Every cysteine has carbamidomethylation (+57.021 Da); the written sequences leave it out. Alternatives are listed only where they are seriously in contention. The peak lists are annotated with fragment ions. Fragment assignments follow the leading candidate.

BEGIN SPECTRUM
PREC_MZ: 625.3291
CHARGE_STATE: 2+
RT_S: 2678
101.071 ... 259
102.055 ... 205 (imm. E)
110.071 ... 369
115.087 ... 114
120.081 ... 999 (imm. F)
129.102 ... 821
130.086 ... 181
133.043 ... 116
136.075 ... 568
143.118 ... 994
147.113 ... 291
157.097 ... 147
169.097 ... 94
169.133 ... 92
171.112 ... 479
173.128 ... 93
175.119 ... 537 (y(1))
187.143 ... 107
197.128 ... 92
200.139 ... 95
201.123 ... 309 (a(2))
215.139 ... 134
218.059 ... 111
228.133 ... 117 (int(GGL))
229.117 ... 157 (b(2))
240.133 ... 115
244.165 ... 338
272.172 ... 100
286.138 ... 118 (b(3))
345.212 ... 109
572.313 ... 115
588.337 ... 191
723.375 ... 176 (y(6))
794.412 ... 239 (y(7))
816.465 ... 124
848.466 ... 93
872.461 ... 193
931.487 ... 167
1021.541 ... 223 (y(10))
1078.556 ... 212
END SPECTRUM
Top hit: VEGGLATVNFSR
Match confidence: highly likely
Other candidates: none found
PTMs: none
Elemental formula: C54H88N16O18
Monoisotopic mass: 1248.6463 Da
Mass error: -2.1 ppm
Intensity explained: 31%
Residues whose order the peaks leave open: V1-E2, G4-L5, T7-S11

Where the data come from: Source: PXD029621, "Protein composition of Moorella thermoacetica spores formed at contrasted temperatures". The sample was sourced from Moorella thermoacetica ATCC 39073. Sample conditions: strain: ATCC 39073; material: spores; treatment: sporulation at 55 °C; medium: meat liver agar; extract: total spore protein extract. Cleaved with trypsin. Instrument = Exactive Plus; fragmentation = HCD.